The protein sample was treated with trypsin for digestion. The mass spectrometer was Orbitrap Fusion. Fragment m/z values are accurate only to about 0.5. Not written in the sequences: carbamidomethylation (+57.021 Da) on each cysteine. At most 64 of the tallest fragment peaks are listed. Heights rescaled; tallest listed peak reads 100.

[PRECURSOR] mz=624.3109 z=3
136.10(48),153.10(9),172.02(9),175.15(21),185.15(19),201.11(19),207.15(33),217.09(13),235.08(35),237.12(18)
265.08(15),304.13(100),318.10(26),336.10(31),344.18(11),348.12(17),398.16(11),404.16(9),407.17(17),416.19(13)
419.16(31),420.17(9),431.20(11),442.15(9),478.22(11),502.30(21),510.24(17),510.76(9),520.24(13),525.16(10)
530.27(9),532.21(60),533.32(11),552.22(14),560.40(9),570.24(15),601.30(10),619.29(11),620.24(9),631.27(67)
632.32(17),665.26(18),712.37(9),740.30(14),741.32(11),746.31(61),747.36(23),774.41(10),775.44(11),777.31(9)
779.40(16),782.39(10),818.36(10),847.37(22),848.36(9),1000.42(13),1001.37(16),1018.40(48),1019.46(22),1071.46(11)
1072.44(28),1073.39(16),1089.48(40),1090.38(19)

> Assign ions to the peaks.
y1	175.15
y2	304.13
y3	419.16
y4	532.21
y5	631.27
y6	746.31
y7	847.37
y9	1018.40
y9^2+	510.24
y10	1089.48
b2	235.08
b3	336.10
b5	570.24
b7	782.39
y9-NH3	1001.37
y10-NH3	1072.44
b2-H2O	217.09
b3-H2O	318.10
b5-H2O	552.22
b6-H2O	665.26
b15-H2O^2+	775.44
a2	207.15
Imm-Y	136.10
y3 13C	420.17
y4 13C	533.32
y5 13C	632.32
y6 13C	747.36
y7 13C	848.36
y9 13C	1019.46
y10-NH3 13C	1073.39
y10 13C	1090.38

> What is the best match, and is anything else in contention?
YATYALVAGNTDVLDER - 0.99

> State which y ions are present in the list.
y1, y2, y3, y4, y5, y6, y7, y9 and y10.

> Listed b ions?
b2, b3, b5 and b7.

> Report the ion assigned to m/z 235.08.
For m/z 235.08, the assignment is b2: the first 2 residues (YA), charge 1+.

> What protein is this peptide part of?
Allophycocyanin, beta subunit (Tery_3835, Q10XZ6), residues 92 to 108.